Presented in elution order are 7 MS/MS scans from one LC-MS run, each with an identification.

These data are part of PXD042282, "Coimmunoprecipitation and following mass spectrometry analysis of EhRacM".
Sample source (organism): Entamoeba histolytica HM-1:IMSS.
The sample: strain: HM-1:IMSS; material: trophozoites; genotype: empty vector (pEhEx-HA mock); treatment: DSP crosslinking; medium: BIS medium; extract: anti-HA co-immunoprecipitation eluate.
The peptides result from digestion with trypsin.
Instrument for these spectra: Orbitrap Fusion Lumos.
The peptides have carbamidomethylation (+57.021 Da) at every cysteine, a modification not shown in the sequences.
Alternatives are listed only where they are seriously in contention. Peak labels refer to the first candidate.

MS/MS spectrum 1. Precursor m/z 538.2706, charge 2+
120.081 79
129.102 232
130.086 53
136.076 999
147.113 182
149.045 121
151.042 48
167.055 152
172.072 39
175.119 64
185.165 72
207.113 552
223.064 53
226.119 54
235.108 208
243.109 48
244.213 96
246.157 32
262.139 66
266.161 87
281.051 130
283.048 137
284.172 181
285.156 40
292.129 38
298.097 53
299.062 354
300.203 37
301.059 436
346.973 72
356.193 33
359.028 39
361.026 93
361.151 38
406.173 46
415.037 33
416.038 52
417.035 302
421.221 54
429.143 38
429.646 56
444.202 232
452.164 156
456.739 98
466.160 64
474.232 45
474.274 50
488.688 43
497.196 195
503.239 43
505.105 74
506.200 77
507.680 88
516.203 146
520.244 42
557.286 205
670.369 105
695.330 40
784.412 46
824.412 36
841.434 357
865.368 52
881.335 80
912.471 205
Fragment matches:
y1 147.113
y2 284.172
y3 444.202
y4 557.286
y5 670.369
y6 784.412
y7 841.434
y7²⁺ 421.221
y8 912.471
y8²⁺ 456.739
b2 235.108
b3 292.129
b4 406.173
y1-H2O 129.102
y1-NH3 130.086
y2-H2O 266.161
y7-NH3 824.412
a2 207.113
int. GN 172.072
int. AGN 243.109
int. GNI 285.156
int. CH 298.097
int. AGNI 356.193
immonium Y 136.076
Leading candidate: YAGNIICHK
Assignment confidence: 99%
Runners-up: nothing close
Modified residues: only the fixed ones
Explained intensity: 52%
Backbone bonds with an ion: 8 of 8
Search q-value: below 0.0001
Source protein: glutamine--tRNA ligase (EHI_062700, C4M1P6)
Residues the ladder does not order: none

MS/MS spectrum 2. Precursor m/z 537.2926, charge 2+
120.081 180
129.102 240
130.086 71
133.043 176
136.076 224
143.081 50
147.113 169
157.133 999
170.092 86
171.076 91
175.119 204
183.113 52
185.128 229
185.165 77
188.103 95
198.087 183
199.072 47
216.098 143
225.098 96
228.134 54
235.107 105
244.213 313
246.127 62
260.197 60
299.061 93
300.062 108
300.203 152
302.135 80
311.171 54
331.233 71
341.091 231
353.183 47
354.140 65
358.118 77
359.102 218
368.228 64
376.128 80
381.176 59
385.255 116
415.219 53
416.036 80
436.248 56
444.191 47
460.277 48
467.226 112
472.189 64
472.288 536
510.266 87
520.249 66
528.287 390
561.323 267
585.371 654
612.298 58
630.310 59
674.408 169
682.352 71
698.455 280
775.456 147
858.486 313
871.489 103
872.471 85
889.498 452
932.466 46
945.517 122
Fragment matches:
y1 175.119
y3 385.255
y4 472.288
y5 585.371
y6 698.455
y7 858.486
y8 945.517
b2 216.098
b3 376.128
y3-NH3 368.228
y4-NH3²⁺ 228.134
b2-H2O 198.087
b2-NH3 199.072
b3-H2O 358.118
b3-NH3 359.102
b4-NH3 472.189
a2 188.103
prec-H2O²⁺ 528.287
immonium C(cam) 133.043
Leading candidate: QSCIISPLR
Assignment confidence: 99%
Runners-up: nothing close
Modified residues: only the fixed ones
Explained intensity: 39%
Backbone bonds with an ion: 7 of 8
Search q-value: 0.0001
Source protein: Ras guanine nucleotide exchange factor, putative (EHI_143100, C4MAJ3)
Residues the ladder does not order: P7-L8
Likely interfering peptide: AINTITEAIK, 2+, precursor 537.31. Ions: y1 147.113, b2 185.128, y2 260.197, y3 331.233, y4 460.277, y5 561.323, y6 674.408, y7 775.456, y8 889.498

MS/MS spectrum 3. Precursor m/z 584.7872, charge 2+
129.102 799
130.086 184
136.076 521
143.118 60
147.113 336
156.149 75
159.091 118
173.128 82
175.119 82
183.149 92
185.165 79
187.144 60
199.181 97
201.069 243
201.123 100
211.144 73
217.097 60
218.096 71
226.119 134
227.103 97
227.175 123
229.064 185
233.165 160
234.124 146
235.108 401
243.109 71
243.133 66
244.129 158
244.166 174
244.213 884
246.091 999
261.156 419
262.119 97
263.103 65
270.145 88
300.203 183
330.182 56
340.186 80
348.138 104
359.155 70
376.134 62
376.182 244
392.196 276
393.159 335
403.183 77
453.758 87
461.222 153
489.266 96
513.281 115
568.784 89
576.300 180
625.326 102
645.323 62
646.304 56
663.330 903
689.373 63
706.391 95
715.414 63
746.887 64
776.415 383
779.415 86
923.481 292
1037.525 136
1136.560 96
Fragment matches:
y1 147.113
y2 261.156
y3 376.182
y4 489.266
y5 576.300
y6 663.330
y7 776.415
y8 923.481
y9 1037.525
b2 246.091
b3 393.159
y1-H2O 129.102
y1-NH3 130.086
y2-NH3 244.129
y3-NH3 359.155
y6-H2O 645.323
y6-NH3 646.304
b2-NH3 229.064
b3-NH3 376.134
a2 218.096
int. IS-CO 173.128
int. IS 201.123
int. NF-CO 234.124
int. NF 262.119
int. SSID 403.183
Leading candidate: MNFISSIDNK
Assignment confidence: 99%
Runners-up: nothing close
Modified residues: none
Explained intensity: 54%
Backbone bonds with an ion: 9 of 9
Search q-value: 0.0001
Source protein: Galactokinase, putative (EHI_094100, C4LYJ7)
Residues the ladder does not order: none

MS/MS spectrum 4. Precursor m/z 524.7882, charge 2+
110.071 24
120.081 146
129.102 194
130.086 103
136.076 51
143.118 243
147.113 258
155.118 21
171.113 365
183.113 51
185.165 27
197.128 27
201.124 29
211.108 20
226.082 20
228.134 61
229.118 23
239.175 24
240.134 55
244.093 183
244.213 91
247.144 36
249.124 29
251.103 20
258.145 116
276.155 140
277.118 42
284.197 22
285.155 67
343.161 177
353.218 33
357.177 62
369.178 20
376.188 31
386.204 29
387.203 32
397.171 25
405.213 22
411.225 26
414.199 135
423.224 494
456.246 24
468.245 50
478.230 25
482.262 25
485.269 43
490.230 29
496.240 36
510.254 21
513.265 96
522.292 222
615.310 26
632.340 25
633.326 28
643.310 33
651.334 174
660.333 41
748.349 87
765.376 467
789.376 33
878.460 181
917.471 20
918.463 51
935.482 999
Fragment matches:
y1 147.113
y2 276.155
y3 423.224
y4 522.292
y5 651.334
y6 765.376
y7 878.460
y8 935.482
y8²⁺ 468.245
b2 171.113
b3 284.197
y1-H2O 129.102
y1-NH3 130.086
y2-H2O 258.145
y3-H2O 405.213
y5-H2O 633.326
y6-NH3 748.349
y8-H2O 917.471
y8-NH3 918.463
b5-NH3 510.254
a2 143.118
int. EV-CO 201.124
int. EV-H2O 211.108
int. NE-H2O 226.082
int. LN 228.134
int. EV 229.118
int. NE 244.093
int. VF 247.144
int. FE-CO 249.124
int. FE 277.118
int. GLN 285.155
int. NEV 343.161
int. LNE 357.177
int. EVF 376.188
int. GLNE 414.199
int. LNEV 456.246
int. NEVF 490.230
immonium F 120.081
Leading candidate: IGLNEVFEK
Assignment confidence: 99%
Runners-up: nothing close
Modified residues: none
Explained intensity: 85%
Backbone bonds with an ion: 8 of 8
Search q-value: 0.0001
Residues the ladder does not order: none

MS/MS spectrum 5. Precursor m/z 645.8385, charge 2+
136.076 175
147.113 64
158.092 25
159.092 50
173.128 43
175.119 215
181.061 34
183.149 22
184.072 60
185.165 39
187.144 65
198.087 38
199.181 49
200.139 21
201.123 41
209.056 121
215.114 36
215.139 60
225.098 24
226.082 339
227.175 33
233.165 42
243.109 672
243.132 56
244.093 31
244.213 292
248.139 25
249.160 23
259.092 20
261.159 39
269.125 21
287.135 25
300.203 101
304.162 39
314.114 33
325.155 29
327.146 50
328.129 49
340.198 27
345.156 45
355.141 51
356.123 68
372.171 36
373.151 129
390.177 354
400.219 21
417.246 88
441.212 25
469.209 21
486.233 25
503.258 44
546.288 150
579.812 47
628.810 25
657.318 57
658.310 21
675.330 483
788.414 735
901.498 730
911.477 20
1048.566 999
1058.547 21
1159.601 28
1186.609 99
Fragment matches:
y1 175.119
y2 304.162
y3 417.246
y4 546.288
y5 675.330
y6 788.414
y7 901.498
y8 1048.566
b2 243.109
b3 390.177
b4 503.258
y1-NH3 158.092
y2-NH3 287.135
y3-NH3 400.219
y5-H2O 657.318
y5-NH3 658.310
y9-NH3 1159.601
y9-H2O²⁺ 579.812
b2-H2O 225.098
b2-NH3 226.082
b3-NH3 373.151
b4-NH3 486.233
a2 215.114
int. LI-CO 199.181
int. IE-CO 215.139
int. LI 227.175
int. FL-CO 233.165
int. IE 243.132
int. EE 259.092
int. FL 261.159
Leading candidate: NQFLIEELER
Assignment confidence: 99%
Runners-up: nothing close
Modified residues: none
Explained intensity: 75%
Backbone bonds with an ion: 8 of 9
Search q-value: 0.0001
Source protein: Uncharacterized protein (EHI_152070, C4LSP6)
Residues the ladder does not order: N1-Q2

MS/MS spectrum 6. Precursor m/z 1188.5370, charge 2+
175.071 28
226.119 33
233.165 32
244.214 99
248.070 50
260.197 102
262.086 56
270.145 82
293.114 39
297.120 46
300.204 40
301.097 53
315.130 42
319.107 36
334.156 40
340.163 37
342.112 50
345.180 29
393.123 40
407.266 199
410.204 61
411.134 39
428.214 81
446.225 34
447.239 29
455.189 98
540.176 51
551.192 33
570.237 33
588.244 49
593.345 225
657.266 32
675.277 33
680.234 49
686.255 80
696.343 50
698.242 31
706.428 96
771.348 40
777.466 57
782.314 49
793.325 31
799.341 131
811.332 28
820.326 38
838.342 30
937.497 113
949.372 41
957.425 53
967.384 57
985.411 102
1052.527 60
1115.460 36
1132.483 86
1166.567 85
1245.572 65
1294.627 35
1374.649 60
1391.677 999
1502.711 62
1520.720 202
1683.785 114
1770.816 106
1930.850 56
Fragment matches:
y2 260.197
y3 407.266
y4 593.345
y5 706.428
y6 777.466
y7 937.497
y8 1052.527
y9 1166.567
y10 1294.627
y11 1391.677
y11²⁺ 696.343
y12 1520.720
y13 1683.785
y14 1770.816
y15 1930.850
b2 175.071
b4 345.180
b5 446.225
y11-NH3 1374.649
y12-H2O 1502.711
b3-H2O 270.145
b5-H2O 428.214
b6-H2O 588.244
b7-H2O 675.277
b8-H2O 838.342
b9-H2O 967.384
int. PQ 226.119
int. CS 248.070
int. TC 262.086
int. YE 293.114
int. GTC-H2O 301.097
int. GTC 319.107
int. WF 334.156
int. PQN 340.163
int. CSY-H2O 393.123
int. CSY 411.134
int. LWF 447.239
int. PQND 455.189
int. CSYE 540.176
int. PQNDCA 686.255
Leading candidate: SSIGTCSYEPQNDCALWFIK
Assignment confidence: 99%
Runners-up: nothing close
Modified residues: only the fixed ones
Explained intensity: 75%
Backbone bonds with an ion: 16 of 19
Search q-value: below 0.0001
Residues the ladder does not order: I3-G4, I19-K20

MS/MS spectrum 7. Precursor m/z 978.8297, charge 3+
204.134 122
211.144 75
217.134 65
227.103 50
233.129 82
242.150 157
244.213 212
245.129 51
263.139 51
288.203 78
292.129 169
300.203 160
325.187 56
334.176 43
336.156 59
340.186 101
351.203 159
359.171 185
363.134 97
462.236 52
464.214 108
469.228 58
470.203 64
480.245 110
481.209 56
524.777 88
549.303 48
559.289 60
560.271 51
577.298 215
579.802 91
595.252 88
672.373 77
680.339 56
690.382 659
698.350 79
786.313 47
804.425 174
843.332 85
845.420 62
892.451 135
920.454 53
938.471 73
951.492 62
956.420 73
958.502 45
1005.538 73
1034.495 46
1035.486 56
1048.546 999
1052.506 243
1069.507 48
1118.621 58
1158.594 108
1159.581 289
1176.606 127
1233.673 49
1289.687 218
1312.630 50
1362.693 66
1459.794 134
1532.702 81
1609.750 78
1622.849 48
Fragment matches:
y2 204.134
y3 351.203
y4 480.245
y7 804.425
y8 951.492
y9 1048.546
y9²⁺ 524.777
y10 1176.606
y11 1289.687
y13 1459.794
y14 1622.849
b3 336.156
b4 464.214
b5 577.298
b6 690.382
b8 938.471
b9 1052.506
b11 1312.630
b13 1532.702
y3-NH3 334.176
y4-H2O 462.236
y10-H2O 1158.594
y10-NH3 1159.581
y10-H2O²⁺ 579.802
b5-H2O 559.289
b5-NH3 560.271
b6-H2O 672.373
b8-H2O 920.454
b9-H2O 1034.495
b9-NH3 1035.486
a5 549.303
int. PI 211.144
int. PF-CO 217.134
int. QL 242.150
int. PF 245.129
int. YQ 292.129
int. NPI 325.187
int. PIE 340.186
int. PFN 359.171
int. TM(ox)N 363.134
int. PYYG 481.209
int. PFNPIE 698.350
Leading candidate: TAYQLITM(ox)NPYYGIIQPFNPIEFGK
Assignment confidence: 99%
Runners-up: nothing close
Modified residues: oxidation on M8
Explained intensity: 77%
Backbone bonds with an ion: 17 of 24
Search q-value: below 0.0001
Source protein: EF-hand calcium-binding domain containing protein (EHI_197510, C4LVG7)
Residues the ladder does not order: T1-Y3, T7-M8, P10-Y11, N19-I21, G24-K25